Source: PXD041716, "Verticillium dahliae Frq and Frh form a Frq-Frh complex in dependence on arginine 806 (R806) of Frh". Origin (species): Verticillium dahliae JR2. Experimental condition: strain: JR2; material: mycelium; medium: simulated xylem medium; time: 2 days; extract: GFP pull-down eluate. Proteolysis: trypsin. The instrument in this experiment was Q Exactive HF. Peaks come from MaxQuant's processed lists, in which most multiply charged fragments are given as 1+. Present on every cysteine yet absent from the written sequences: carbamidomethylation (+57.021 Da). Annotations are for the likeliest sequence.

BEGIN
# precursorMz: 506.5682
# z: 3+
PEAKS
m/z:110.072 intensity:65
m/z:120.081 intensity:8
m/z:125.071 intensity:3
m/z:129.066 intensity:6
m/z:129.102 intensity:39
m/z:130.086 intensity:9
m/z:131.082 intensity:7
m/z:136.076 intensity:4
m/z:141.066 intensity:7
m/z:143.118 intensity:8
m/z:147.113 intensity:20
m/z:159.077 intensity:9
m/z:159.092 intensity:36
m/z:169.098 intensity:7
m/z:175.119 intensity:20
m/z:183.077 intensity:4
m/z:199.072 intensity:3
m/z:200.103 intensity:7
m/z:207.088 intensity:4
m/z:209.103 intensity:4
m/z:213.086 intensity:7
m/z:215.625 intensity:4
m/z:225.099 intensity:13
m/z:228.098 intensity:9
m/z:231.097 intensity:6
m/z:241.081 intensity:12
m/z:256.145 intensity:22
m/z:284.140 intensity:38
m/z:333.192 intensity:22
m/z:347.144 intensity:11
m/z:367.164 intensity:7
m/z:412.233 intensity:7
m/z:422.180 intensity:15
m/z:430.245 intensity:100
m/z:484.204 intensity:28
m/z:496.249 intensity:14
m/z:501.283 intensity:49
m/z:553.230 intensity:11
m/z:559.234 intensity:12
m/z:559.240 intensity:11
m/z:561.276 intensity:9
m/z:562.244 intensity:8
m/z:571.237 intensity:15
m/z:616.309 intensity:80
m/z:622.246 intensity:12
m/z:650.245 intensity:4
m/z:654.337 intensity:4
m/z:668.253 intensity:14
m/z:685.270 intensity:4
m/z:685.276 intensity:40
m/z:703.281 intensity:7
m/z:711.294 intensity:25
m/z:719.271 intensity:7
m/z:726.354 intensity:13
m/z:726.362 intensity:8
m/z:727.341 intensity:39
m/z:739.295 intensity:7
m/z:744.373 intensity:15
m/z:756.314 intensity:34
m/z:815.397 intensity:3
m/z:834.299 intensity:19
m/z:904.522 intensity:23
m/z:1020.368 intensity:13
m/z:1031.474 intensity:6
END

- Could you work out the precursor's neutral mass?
  1516.683 Da, from (m/z − 1.00728) × 3.

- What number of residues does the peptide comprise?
  13 residues.

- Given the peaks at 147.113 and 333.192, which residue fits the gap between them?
  Observed difference: 186.079. Matching residue: tryptophan (W). Residue mass: 186.079.

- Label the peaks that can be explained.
  147.113 is y1 +K, 333.192 is y2 +W, 430.245 is y3 +P, 215.625 is y3^2+, 501.283 is y4 +A, 616.309 is y5 +D, 744.373 is y6 +Q, 815.397 is y7 +A, 129.102 is y1-H2O, 130.086 is y1-NH3, 412.233 is y3-H2O, 726.354 is y6-H2O, 727.341 is y6-NH3, 241.081 is b2-H2O, 484.204 is b4-H2O, 571.237 is b5-H2O, 685.276 is b6-H2O, 756.314 is b7-H2O, 231.097 is a2, 169.098 is internal-AP, 200.103 is internal-AQ, 256.145 is internal-PW-CO, 284.140 is internal-PW, 159.092 is immonium W

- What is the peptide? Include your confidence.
  - EEKDSNAQDAPWK | 0.99

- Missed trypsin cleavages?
  1 missed, following K3.

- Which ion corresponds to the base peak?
  The peak at m/z 430.245 belongs to y3, i.e. the last 3 residues (PWK), charge 1+.